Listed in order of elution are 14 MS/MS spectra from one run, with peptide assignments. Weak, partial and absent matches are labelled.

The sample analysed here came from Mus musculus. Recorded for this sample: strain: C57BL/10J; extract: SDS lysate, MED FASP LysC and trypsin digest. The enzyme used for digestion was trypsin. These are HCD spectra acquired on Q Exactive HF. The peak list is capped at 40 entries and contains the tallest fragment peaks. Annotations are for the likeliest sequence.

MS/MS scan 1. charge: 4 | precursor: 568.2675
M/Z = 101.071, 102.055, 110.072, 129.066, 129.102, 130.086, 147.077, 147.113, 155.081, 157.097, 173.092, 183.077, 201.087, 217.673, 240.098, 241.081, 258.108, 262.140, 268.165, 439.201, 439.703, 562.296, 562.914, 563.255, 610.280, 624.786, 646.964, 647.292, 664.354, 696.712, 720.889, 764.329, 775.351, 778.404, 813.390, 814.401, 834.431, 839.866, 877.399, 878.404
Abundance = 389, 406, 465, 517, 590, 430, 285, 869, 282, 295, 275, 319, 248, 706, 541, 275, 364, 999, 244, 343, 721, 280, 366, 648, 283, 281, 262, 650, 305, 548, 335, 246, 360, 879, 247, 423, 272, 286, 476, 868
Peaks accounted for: 262.140 = y2, 147.113 = y1, 129.102 = y1-H2O, 110.072 = imm(H), 130.086 = y1-NH3, 102.055 = a1, 101.071 = imm(Q), 775.351 = y14 2+, 183.077 = b2-H2O, 610.280 = y17 3+, 624.786 = y11 2+, 173.092 = a2, 201.087 = b2
Rank 1: EAIQAAHDSVAQEGQCRVDDK
Probability: 0.90

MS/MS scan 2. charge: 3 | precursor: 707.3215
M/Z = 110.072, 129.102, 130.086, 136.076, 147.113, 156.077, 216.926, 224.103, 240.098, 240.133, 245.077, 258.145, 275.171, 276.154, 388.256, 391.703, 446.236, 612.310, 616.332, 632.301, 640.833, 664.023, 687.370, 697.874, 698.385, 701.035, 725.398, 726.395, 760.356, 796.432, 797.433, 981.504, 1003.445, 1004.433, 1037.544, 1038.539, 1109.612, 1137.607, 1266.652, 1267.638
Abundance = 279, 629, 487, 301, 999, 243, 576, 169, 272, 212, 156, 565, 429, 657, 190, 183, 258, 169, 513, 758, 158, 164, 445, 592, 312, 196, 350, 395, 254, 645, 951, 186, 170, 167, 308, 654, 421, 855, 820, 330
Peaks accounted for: 632.301 = y6, 136.076 = imm(Y), 110.072 = imm(H), 446.236 = y4, 760.356 = y7, 1003.445 = b10, 1004.433 = y9
Rank 1: GSYLTHEASGLDEQGEAREA
Probability: 0.85
Close rivals: GSLYTHEASGLDEQGEAREA [0.05]

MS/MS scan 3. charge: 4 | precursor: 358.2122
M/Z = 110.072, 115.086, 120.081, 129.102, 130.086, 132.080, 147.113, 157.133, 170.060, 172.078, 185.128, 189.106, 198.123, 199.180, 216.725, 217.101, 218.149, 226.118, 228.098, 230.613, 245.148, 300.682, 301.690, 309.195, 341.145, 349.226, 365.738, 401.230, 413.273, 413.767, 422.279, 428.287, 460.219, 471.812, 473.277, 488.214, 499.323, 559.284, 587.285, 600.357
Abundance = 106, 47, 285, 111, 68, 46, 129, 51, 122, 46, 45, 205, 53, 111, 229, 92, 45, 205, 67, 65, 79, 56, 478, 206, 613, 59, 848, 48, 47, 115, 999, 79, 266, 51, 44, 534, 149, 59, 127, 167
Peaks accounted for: none made
Rank 1: not identified

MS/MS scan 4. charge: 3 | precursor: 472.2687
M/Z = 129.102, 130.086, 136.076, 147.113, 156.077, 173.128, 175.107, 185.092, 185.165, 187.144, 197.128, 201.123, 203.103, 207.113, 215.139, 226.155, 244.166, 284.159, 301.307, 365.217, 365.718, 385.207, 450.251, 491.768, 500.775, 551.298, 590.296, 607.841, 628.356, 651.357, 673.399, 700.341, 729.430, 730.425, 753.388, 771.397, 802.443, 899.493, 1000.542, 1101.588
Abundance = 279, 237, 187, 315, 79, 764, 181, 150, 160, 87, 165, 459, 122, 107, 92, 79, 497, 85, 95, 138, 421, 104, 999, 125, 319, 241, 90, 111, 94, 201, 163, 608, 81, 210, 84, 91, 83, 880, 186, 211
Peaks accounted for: 450.251 = y7 2+, 899.493 = y7, 173.128 = a2, 201.123 = b2, 500.775 = y8 2+, 147.113 = y1, 129.102 = y1-H2O, 551.298 = y9 2+, 130.086 = y1-NH3, 1101.588 = y9, 651.357 = y11 2+, 1000.542 = y8, 175.107 = internal TT-CO, 197.128 = internal IT-H2O, 673.399 = y5, 185.092 = internal TT-H2O, 491.768 = y8-H2O 2+, 203.103 = internal TT, 607.841 = y10 2+, 215.139 = internal IT, 187.144 = internal IT-CO, 753.388 = internal PEQRIE, 802.443 = y6
Rank 1: LSITTPEQRIEK
Probability: 0.99

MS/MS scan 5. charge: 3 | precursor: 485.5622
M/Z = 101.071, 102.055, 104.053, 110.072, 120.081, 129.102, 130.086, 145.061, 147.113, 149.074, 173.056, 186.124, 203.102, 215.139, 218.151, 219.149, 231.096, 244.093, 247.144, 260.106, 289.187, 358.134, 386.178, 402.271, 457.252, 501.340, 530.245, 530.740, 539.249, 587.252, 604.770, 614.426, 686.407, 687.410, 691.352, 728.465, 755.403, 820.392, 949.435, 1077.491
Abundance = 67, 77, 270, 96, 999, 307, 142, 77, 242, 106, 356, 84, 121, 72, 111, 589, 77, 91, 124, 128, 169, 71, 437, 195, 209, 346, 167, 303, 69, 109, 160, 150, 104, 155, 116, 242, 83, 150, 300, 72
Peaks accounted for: 120.081 = imm(F), 219.149 = a2, 129.102 = y1-H2O, 530.740 = y9-NH3 2+, 949.435 = y8, 104.053 = imm(M), 147.113 = y1, 457.252 = y4, 530.245 = y9-H2O 2+, 604.770 = y10 2+, 820.392 = y7, 130.086 = y1-NH3, 260.106 = internal MQ, 247.144 = b2, 691.352 = y6, 186.124 = y2-H2O, 102.055 = imm(E), 1077.491 = y9, 539.249 = y9 2+, 101.071 = imm(Q)
Rank 1: FVMQEEFSRD(-18.01)GK
Probability: 0.80

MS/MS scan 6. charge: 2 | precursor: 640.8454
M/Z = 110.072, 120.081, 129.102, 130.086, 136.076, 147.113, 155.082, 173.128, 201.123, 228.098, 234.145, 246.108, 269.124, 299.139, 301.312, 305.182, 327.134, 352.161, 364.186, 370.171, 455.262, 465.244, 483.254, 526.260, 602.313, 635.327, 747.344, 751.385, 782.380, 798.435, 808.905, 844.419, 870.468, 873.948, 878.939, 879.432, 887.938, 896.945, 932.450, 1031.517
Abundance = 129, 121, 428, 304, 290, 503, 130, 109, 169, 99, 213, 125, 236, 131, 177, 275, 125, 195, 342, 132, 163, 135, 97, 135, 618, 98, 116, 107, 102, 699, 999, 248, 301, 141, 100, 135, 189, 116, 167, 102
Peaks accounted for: 798.435 = y8, 602.313 = y6, 147.113 = y1, 129.102 = y1-H2O, 130.086 = y1-NH3, 305.182 = y3, 269.124 = b3, 352.161 = b4-H2O, 455.262 = a5, 465.244 = b5-H2O, 370.171 = b4, 155.082 = b2, 483.254 = b5
Rank 1: PGNTLPVPEATGK
Probability: 0.99

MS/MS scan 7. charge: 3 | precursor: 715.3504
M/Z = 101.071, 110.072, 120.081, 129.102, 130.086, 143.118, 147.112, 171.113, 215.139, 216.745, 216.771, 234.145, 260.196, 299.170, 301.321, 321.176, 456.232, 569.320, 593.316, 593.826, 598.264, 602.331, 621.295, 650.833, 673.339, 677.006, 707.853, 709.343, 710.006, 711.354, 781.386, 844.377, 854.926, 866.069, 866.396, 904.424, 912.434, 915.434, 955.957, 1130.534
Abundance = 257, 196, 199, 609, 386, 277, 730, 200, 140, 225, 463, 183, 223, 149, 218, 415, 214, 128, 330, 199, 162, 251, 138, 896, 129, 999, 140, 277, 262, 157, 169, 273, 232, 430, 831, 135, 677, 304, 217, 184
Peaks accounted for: 677.006 = y18 3+, 650.833 = b12 2+, 147.112 = y1, 912.434 = b16 2+, 129.102 = y1-H2O, 321.176 = y3, 130.086 = y1-NH3, 593.316 = b11 2+, 709.343 = precursor-H2O 3+, 844.377 = y7, 101.071 = imm(Q), 854.926 = b15 2+, 955.957 = b17 2+, 120.081 = imm(F), 234.145 = y2, 781.386 = b14 2+, 707.853 = b13 2+, 215.139 = internal TI
Rank 1: DGARSVTRTIQN(+0.98)NFFDSSK
Probability: 0.90

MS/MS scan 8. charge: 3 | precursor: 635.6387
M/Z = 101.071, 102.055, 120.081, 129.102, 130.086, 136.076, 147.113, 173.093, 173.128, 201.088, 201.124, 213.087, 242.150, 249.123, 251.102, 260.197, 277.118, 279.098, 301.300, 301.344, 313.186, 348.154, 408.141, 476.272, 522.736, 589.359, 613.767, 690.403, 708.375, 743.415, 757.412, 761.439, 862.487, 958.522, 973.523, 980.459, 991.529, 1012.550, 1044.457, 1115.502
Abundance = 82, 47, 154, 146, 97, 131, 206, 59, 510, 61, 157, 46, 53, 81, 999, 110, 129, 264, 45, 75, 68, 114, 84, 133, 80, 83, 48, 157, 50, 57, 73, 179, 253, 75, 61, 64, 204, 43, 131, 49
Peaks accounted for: 173.128 = a2, 147.113 = y1, 201.124 = b2, 120.081 = imm(F), 129.102 = y1-H2O, 1044.457 = y9, 348.154 = internal FEA, 130.086 = y1-NH3, 101.071 = imm(Q), 522.736 = y9 2+, 313.186 = internal ALQ, 980.459 = y9-CH4SO, 1115.502 = y10, 613.767 = y11-NH3 2+, 102.055 = imm(E)
Rank 1: TVFEALQAPACHENM(+15.99)VK picked at isotope +1
Probability: 0.65
Close rivals: TVFEALQAPACH(+15.99)ENMVK picked at isotope +1 [0.10]; TVFEALQAP(+15.99)ACHENMVK picked at isotope +1 [0.10]

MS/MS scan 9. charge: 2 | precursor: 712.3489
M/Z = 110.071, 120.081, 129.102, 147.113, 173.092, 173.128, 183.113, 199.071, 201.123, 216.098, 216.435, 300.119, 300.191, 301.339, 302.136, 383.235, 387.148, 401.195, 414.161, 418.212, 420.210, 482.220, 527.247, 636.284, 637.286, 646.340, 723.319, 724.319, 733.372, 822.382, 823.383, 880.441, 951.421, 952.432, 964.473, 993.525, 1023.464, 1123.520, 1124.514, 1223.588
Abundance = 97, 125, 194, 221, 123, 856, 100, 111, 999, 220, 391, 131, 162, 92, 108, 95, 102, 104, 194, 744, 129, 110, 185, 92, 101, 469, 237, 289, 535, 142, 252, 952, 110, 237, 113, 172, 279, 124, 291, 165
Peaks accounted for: 201.123 = b2, 173.128 = a2, 418.212 = y4, 1124.514 = y11 13C, 724.319 = y7 13C, 823.383 = y8 13C, 952.432 = y9 13C, 723.319 = y7, 147.113 = y1, 129.102 = y1-H2O, 300.191 = b3, 822.382 = y8, 1123.520 = y11, 951.421 = y9, 302.136 = internal TAE, 637.286 = y6 13C, 183.113 = b2-H2O, 636.284 = y6
Rank 1: SIVTAEVSSMPACK picked at isotope +1
Probability: 0.90

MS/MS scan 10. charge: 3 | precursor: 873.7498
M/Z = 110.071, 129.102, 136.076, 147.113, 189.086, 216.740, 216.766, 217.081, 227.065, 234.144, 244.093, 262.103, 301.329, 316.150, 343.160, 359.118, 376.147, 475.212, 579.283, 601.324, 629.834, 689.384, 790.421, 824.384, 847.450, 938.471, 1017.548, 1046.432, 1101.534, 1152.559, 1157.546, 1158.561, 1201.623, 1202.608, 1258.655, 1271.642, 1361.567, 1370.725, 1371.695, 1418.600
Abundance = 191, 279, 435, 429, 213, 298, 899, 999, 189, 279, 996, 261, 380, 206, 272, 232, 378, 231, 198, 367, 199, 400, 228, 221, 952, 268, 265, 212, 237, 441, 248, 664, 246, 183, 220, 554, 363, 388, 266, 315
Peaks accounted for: 217.081 = b2, 847.450 = y9, 1152.559 = y23 2+, 136.076 = imm(Y), 147.113 = y1, 689.384 = y7, 601.324 = y13 2+, 1361.567 = b12, 1418.600 = b13, 129.102 = y1-H2O, 234.144 = y2, 343.160 = internal GGLD, 1017.548 = y11, 790.421 = y8, 1258.655 = y14, 189.086 = a2, 316.150 = b3, 629.834 = y14 2+
Rank 1: SEVPERPNN(+0.98)CYAGPSGLGTGGLDISK
Probability: 0.40
Close rivals: SEVPERPN(+0.98)NCYAGPSGLGTGGLDISK [0.40]

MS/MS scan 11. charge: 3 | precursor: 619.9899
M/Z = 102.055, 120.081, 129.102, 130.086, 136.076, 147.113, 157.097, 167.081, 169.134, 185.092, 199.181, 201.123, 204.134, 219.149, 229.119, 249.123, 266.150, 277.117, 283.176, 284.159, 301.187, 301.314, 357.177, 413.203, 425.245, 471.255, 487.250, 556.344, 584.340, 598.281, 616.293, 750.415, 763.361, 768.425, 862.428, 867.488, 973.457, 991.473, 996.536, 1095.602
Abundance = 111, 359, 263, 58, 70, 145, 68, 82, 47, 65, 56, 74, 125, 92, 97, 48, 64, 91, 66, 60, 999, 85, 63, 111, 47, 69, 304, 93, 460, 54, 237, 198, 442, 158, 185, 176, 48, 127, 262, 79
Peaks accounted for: 301.187 = y3, 584.340 = b6, 763.361 = y7, 120.081 = imm(F), 487.250 = y5, 129.102 = y1-H2O, 996.536 = b10, 616.293 = y6, 750.415 = b8-H2O, 862.428 = y8, 867.488 = b9, 768.425 = b8, 147.113 = y1, 991.473 = y9, 204.134 = y2, 413.203 = y4-NH3, 102.055 = imm(E), 229.119 = internal VE, 556.344 = a6, 277.117 = internal FE, 167.081 = internal PS-H2O, 1095.602 = b11, 201.123 = internal VE-CO, 471.255 = b5, 157.097 = internal VG, 283.176 = y3-H2O, 185.092 = internal PS, 357.177 = internal GDAI, 284.159 = y3-NH3, 130.086 = y1-NH3, 598.281 = y6-H2O, 973.457 = y9-H2O, 249.123 = internal FE-CO, 425.245 = b9-H2O 2+
Rank 1: KVGDAIPSVEVFEGEPGK
Probability: 0.99

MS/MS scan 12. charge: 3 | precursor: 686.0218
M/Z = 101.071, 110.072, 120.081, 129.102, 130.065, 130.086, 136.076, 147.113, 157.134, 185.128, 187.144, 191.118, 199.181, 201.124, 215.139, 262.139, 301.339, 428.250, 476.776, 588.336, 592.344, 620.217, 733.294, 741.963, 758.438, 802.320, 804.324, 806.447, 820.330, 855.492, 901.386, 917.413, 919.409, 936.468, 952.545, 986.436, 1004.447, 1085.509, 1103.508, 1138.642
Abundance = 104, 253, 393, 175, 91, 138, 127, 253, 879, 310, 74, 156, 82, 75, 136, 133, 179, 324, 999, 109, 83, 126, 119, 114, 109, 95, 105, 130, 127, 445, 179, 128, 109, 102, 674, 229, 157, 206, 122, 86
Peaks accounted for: 476.776 = y9 2+, 157.134 = a2, 952.545 = y9, 855.492 = y8, 428.250 = y8 2+, 185.128 = b2, 110.072 = imm(H), 147.113 = y1, 986.436 = b9-H2O, 1085.509 = b10-H2O, 129.102 = y1-H2O, 1004.447 = b9, 130.086 = y1-NH3, 262.139 = y2, 917.413 = b8, 136.076 = imm(Y), 1103.508 = b10, 758.438 = y7, 588.336 = y5, 804.324 = b7, 1138.642 = y11, 592.344 = internal PPAVNL, 201.124 = internal LS
Rank 1: ALSECYHLSVPPAVNLVDK picked at isotope +1
Probability: 0.99

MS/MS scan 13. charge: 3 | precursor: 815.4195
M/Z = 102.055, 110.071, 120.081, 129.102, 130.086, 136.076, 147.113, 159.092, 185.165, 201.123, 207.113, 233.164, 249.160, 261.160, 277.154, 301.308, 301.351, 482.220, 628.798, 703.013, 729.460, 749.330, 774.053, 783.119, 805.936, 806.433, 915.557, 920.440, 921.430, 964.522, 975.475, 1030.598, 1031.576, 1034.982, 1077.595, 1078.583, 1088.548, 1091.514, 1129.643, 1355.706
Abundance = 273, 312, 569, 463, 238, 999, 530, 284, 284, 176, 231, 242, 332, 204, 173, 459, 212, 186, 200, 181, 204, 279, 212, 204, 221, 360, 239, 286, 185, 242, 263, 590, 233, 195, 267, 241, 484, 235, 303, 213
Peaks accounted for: 136.076 = imm(Y), 120.081 = imm(F), 147.113 = y1, 1088.548 = y10, 129.102 = y1-H2O, 249.160 = a2, 920.440 = y8, 159.092 = imm(W), 1077.595 = b9, 964.522 = b8, 130.086 = y1-NH3, 201.123 = y2-NH3, 277.154 = b2
Rank 1: YLFVDRAVIYNPATQADWTAK picked at isotope +2
Probability: 0.50
Close rivals: YLFVDRAVIYN(+0.98)PATQADWTAK picked at isotope +1 [0.35]

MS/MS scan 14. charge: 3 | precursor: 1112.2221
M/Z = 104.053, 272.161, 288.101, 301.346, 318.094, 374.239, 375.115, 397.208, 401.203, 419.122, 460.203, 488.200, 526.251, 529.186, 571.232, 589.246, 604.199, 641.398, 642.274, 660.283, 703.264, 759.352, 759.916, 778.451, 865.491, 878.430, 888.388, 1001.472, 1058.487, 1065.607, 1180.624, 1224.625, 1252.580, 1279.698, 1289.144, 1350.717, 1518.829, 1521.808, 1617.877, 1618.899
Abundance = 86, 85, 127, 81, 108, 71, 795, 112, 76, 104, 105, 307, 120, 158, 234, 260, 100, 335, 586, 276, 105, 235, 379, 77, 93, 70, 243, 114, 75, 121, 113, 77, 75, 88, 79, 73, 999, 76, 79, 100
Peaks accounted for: 642.274 = y5-H2O, 660.283 = y5, 589.246 = y4, 571.232 = y4-H2O, 1065.607 = b9-H2O, 104.053 = imm(M), 1617.877 = b14, 1252.580 = y21-NH3 2+
Rank 1: ITQPIFNRLQSFATERINSLM(+15.99)TPAFQS(+79.97)K
Probability: 0.30